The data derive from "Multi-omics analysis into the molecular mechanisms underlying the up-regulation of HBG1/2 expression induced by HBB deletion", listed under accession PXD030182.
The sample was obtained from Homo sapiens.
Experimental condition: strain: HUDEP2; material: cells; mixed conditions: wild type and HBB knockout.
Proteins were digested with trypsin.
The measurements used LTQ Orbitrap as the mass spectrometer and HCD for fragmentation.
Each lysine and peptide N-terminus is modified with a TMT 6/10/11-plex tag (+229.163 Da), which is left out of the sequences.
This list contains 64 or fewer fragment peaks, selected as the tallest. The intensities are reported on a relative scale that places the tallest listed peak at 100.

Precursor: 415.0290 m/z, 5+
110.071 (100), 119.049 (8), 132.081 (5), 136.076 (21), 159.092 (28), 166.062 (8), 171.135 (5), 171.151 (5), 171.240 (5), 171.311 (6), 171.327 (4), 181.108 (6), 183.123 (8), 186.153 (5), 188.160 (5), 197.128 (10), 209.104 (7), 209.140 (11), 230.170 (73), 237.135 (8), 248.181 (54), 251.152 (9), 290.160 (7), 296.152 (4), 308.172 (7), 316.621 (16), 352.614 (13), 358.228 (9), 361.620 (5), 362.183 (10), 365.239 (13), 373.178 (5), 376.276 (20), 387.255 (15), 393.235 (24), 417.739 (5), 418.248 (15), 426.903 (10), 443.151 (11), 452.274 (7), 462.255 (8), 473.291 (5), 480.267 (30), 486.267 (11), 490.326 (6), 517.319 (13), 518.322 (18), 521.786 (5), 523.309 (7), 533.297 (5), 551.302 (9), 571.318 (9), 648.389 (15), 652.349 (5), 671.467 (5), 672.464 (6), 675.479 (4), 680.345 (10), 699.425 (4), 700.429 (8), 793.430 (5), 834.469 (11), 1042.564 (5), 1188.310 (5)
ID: YSAELHVAHWNSAK
Conf.: secure
Elemental formula: C89[13C]8H145N23[15N]2O25
Intensity explained: 62%
Bonds covered: 11 of 13
Taxon: Homo sapiens
Order taken from the database: N11-A13
Peak labels: y1 (376.276), y4 (648.389), y5 (834.469), y5++ (417.739), y6++ (486.267), y7 (1042.564), y7++ (521.786), y8++ (571.318), y9+++ (426.903), b1 (393.235), b2 (480.267), b3 (551.302), b4 (680.345), b5 (793.430), y3-NH3 (517.319), b2-H2O (462.255), b3-H2O (533.297), a1 (365.239), a2 (452.274), a3 (523.309), a4 (652.349), AH-CO internal (181.108), AH internal (209.104), HV-CO internal (209.140), HV internal (237.135), LH internal (251.152), HVA internal (308.172), imm(H) (110.071), imm(Y) (136.076), imm(W) (159.092), cleaved tag (230.170)